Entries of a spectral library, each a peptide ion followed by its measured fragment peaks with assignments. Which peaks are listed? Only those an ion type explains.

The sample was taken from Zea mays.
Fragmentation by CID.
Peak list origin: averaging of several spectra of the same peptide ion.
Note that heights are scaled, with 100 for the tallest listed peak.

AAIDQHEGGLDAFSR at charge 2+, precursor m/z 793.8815
256.163:12 [b3]; 262.149:9 [y2]; 480.246:45 [y4]; 499.244:17 [b5]; 544.750:14 [y10²⁺]; 545.249:25 [b11-H2O²⁺]; 595.271:18 [y5]; 599.777:14 [y11-H2O²⁺]
600.268:37 [y11-NH3²⁺]; 608.306:18 [a6]; 608.779:29 [y11²⁺]; 636.303:45 [b6]; 666.290:45 [y12²⁺]; 722.834:32 [y13²⁺]; 723.336:34 [y13²⁺ iso1]; 765.340:61 [b7]
784.864:42 [parent-H2O²⁺]; 785.358:66 [parent-NH3²⁺]; 822.396:100 [y8]; 933.432:7 [y9-H2O]; 951.444:67 [y9]; 1088.494:28 [y10]; 1107.491:27 [b11]; 1216.533:17 [y11]
1331.570:12 [y12]
Confidence: very strong